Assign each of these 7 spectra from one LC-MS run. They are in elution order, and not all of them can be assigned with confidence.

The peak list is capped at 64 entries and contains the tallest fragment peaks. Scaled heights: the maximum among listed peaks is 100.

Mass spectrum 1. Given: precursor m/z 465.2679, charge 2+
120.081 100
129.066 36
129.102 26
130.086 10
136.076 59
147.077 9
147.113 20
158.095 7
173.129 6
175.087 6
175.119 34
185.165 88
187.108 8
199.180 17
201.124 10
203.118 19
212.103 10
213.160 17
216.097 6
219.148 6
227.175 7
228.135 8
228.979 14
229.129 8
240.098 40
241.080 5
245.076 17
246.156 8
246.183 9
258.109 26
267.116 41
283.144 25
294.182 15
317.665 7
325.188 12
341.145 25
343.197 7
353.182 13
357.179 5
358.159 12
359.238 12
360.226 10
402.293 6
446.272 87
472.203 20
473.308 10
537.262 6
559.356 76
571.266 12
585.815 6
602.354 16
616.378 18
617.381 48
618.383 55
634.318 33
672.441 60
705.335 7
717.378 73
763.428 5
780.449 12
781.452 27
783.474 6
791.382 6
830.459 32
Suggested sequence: not identified

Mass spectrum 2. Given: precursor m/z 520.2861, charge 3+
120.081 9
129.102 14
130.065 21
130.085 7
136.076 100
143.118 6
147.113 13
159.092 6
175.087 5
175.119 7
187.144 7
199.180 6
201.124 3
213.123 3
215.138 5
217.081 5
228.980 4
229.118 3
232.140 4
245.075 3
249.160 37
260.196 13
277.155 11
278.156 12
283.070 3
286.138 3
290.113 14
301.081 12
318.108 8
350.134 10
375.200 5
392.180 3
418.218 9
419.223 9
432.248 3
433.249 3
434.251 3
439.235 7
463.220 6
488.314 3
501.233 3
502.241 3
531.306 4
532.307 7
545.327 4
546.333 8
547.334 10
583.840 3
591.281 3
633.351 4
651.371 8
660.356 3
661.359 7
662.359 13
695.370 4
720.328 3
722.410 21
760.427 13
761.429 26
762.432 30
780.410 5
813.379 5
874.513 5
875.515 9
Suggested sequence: DEILK[Methyl]ILESSQNR [25%] / DRLFRPNEERVK [10%] / another sequence or form [65%]
The fragments do not clearly separate these candidates.
Peak annotations (first sequence): 175.119 -> y1; 217.081 -> a2; 245.075 -> b2; 591.281 -> y5; 720.328 -> y6; 722.410 -> y12++

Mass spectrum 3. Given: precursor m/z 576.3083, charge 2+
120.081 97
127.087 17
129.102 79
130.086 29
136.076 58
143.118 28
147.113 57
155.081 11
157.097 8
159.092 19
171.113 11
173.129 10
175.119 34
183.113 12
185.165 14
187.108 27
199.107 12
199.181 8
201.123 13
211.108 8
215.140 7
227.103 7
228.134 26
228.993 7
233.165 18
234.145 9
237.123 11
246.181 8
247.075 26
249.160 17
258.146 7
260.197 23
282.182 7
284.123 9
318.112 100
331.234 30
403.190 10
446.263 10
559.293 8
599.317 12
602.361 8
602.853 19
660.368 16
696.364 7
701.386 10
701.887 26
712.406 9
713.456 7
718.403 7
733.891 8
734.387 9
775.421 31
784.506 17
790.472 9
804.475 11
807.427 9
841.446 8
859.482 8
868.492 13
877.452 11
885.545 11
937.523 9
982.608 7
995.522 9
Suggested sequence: GVGPEIFFASK [90%]
Peak annotations: 120.081 -> F immonium; 129.102 -> a2; 130.086 -> y1-NH3; 147.113 -> y1; 157.097 -> b2; 234.145 -> y2; 284.123 -> GPE internal; 599.317 -> y5; 712.406 -> y6; 841.446 -> y7; 995.522 -> y9

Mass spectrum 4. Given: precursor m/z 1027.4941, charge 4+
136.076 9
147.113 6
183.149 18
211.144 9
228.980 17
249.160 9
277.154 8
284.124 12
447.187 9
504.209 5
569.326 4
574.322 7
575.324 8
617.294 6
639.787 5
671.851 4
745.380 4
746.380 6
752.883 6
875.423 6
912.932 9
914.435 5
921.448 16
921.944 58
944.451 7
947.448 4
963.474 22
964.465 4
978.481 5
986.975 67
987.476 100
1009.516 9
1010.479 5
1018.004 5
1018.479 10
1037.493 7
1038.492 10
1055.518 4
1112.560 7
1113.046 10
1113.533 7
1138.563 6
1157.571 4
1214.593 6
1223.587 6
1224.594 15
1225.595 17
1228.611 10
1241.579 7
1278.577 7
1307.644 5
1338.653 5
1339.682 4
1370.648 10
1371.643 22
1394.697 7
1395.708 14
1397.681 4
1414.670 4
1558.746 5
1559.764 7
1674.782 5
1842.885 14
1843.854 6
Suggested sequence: AVVGDNAFGHEAGIHVHGVIENPLTYEPM[Oxidation]SPEEVGNFR via the M+2 peak [55%] / another sequence or form [45%]
Peak annotations: 136.076 -> Y immonium; 639.787 -> y11++; 947.448 -> y8; 1055.518 -> b21++; 1112.560 -> b22++; 1278.577 -> y11; 1338.653 -> b14

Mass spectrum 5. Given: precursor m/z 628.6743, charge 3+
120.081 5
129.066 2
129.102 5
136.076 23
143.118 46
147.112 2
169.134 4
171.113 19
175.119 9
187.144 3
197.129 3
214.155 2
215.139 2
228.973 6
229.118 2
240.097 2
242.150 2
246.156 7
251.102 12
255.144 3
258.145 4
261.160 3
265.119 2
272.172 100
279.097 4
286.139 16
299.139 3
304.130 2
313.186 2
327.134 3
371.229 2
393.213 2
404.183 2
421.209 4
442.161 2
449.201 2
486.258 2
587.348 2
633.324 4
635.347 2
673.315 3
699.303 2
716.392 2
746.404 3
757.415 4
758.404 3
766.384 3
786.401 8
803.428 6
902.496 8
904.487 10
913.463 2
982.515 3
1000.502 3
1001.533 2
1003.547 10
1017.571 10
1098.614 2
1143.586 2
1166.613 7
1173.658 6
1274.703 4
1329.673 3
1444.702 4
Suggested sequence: K[Methyl]AGDETGLPVVSEILDAR [40%] / another sequence or form [60%]
Peak annotations: 175.119 -> y1; 197.129 -> b2-NH3; 214.155 -> b2; 246.156 -> y2; 393.213 -> y7-H2O++; 587.348 -> y5; 673.315 -> b7; 716.392 -> y6; 758.404 -> a8; 786.401 -> b8; 803.428 -> y7; 902.496 -> y8; 982.515 -> b10; 1098.614 -> y10

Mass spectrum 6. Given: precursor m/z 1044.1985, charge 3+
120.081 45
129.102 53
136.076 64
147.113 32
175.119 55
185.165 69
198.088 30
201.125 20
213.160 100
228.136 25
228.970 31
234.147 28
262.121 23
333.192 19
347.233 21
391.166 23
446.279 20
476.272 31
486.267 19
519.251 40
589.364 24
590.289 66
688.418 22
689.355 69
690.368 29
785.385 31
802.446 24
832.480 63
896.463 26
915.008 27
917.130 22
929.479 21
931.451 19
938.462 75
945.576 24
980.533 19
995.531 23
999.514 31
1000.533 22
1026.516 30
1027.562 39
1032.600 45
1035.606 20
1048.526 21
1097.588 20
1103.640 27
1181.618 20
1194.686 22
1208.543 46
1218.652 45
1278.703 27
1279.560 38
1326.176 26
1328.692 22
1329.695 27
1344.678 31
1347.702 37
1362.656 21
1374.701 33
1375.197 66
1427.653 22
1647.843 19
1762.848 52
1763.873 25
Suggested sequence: KPVIAALN[Deamidated]GVAAGGGLELAM[Oxidation]AC[Carbamidomethyl]DMIVAGESAR via the M+1 peak [90%]
Peak annotations: 175.119 -> y1; 228.136 -> GVA internal; 333.192 -> y3; 347.233 -> b7++; 519.251 -> y5; 590.289 -> y6; 689.355 -> y7; 802.446 -> y8; 1035.606 -> b11; 1048.526 -> y10; 1208.543 -> y11; 1279.560 -> y12; 1326.176 -> b28-NH3++

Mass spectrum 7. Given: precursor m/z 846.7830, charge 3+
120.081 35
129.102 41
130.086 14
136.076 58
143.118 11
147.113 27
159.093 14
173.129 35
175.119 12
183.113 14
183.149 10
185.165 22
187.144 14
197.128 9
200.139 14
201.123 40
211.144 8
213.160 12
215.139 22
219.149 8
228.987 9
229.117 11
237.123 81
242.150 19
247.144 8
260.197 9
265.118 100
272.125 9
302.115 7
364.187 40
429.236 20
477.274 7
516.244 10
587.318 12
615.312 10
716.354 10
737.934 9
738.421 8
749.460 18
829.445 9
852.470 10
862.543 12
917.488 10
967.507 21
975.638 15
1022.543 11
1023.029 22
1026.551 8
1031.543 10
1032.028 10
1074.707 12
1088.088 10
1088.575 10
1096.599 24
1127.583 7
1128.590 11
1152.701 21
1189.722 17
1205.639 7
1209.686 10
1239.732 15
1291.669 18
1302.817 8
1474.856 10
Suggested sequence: not identified

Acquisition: Sample conditions: organism: Metallosphaera javensis and Candidatus Micrarchaeota ARM-1; material: whole cells; treatment: co-culture with symbiont ARM-1. The protease used was trypsin. Mass spectrometer Orbitrap Exploris 480, fragmentation HCD.